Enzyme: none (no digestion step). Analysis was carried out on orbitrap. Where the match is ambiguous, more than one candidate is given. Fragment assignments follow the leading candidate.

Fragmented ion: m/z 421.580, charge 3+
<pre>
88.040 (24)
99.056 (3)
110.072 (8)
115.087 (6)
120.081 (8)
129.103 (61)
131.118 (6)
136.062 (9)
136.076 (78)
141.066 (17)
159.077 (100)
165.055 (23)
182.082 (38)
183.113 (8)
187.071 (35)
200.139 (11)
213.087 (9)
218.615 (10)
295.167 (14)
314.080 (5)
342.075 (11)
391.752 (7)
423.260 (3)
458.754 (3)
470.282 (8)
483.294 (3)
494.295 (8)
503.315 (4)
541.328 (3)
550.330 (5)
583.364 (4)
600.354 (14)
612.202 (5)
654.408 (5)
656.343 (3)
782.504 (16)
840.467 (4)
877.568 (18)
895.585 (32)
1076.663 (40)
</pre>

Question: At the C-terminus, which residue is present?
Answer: Tyrosine, symbol Y.

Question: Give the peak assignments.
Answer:
182.082 y1+
295.167 y2+
423.260 y3+
494.295 y4+
503.315 y8++
1076.663 y9+
187.071 b2+
656.343 b6+
840.467 b8+
541.328 b10++
88.040 a1+
159.077 a2+
200.139 internal AK
470.282 internal ANRK
136.076 imm. Y

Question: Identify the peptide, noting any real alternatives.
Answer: DAANRKLAKLY - near certain

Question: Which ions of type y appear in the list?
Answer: y1, y2, y3, y4, y8 and y9.